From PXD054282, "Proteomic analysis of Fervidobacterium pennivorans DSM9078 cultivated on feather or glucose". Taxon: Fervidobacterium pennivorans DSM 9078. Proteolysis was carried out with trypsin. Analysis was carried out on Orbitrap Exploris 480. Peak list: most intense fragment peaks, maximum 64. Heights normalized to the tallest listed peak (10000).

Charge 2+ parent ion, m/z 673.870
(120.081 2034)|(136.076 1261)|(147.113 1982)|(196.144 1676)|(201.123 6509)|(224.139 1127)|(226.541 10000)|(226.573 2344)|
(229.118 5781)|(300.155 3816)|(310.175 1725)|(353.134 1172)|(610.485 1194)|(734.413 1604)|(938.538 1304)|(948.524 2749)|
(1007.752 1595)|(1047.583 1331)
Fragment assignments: y1 +K at 147.113, y6 at 734.413, y9 +VDV at 1047.583, b2 +DI at 229.118, b3 +A at 300.155, a2 at 201.123, immonium F at 120.081
Assignment: DIAVDVVNFVQK
Estimated probability: 90%
Alternative assignments: none
Molecular formula: C61H99N15O19
Source protein: D-Lysine 5,6-aminomutase alpha subunit (Ferpe_0545, H9UAZ0)
Residues: 24-35
Organism: Fervidobacterium pennivorans
Residues the ladder does not order: D1-I2, V4-V6, V7-Q11